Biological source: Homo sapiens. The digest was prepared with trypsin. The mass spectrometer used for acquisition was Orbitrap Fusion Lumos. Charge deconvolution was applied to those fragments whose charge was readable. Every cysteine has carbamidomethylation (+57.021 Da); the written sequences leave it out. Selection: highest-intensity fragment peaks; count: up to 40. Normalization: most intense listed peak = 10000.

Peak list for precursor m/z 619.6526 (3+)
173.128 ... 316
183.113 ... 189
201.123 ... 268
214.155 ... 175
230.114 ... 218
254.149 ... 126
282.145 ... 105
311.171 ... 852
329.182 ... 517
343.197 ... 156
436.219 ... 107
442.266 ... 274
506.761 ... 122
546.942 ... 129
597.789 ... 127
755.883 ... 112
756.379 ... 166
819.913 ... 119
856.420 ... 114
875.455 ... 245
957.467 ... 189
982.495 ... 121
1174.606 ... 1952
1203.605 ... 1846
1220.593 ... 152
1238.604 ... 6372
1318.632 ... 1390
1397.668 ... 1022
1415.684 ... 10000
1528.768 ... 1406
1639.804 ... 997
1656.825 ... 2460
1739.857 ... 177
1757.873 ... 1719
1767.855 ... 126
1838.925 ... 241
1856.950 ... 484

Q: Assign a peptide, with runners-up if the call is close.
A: VTQLPN[Deamidated]GRDFHMSVVR (prob. 0.98)

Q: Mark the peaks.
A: a2 173.128, b2-H2O 183.113, b2 201.123, internal TQ 230.114, b3-H2O 311.171, b3 329.182, internal TQL 343.197, b4 442.266, y13-H2O 2+ 755.883, y13-NH3 2+ 756.379, y14-H2O 2+ 819.913, y7 875.455, b9 982.495, y10 1203.605, y11 1318.632, b12 1397.668, y12 1415.684, y13 1528.768, y14-NH3 1639.804, y14 1656.825, y15-H2O 1739.857, y15 1757.873, precursor 1856.950

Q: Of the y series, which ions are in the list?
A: y7, y10, y11, y12, y13, y14 and y15.

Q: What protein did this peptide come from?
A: Programmed cell death protein 1 (PDCD1, Q15116), residues 97 to 112.

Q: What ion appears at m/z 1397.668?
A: mz=1397.668; ion=b12; description=the first 12 residues (VTQLPNGRDFHM), charge 1+

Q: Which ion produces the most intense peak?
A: At m/z 1415.684: y12, corresponding to the last 12 residues (PNGRDFHMSVVR), charge 1+.